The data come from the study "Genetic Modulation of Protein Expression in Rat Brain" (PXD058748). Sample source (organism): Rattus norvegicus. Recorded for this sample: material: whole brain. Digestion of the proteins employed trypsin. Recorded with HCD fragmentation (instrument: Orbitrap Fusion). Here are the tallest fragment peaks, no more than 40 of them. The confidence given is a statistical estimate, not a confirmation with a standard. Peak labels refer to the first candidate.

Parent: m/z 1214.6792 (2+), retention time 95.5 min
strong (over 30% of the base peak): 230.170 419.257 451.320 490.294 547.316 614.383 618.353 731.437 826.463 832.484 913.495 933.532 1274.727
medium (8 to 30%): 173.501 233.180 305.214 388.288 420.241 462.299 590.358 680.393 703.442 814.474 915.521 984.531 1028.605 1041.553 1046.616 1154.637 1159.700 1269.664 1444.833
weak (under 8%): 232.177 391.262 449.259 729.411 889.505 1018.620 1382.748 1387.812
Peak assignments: y(1) +K[TMTpro] = 451.32, y(2) +Y = 614.38, y(3) +D = 729.41, y(4) +P = 826.46, y(5) +S = 913.50, y(6) +A = 984.53, y(7) +G = 1041.55, y(8) +L = 1154.64, y(9) +D = 1269.66, y(10) +L = 1382.75, b(1) +[TMTpro]-N = 419.26, b(2) +A = 490.29, b(3) +G = 547.32, b(4) +A = 618.35, b(5) +L = 731.44, b(6) +T = 832.48, b(7) +T = 933.53, b(8) +L = 1046.62, b(9) +L = 1159.70, b(10) +D = 1274.73, b(11) +L = 1387.81, b(12) +G = 1444.83, b(6)-H2O = 814.47, b(7)-H2O = 915.52, b(8)-H2O = 1028.61, a(1) = 391.26, a(2) = 462.30, a(4) = 590.36, a(5) = 703.44, a(8) = 1018.62, whole tag = 305.21
Candidates, best first:
  [TMTpro]-NAGALTTLLDLGASPDYK[TMTpro]	high, 99%
Modifications: a TMTpro tag on the N-terminus and a TMTpro tag on K18 | Formula: C96[13C]14H180N22[15N]4O34 | Monoisotopic mass: 2427.3506 Da | Error: -2.8 ppm | Intensity explained: 90% | Bonds covered: 17 of 17 | Measured neutral mass: 2427.344 Da | Residues the ladder does not order: none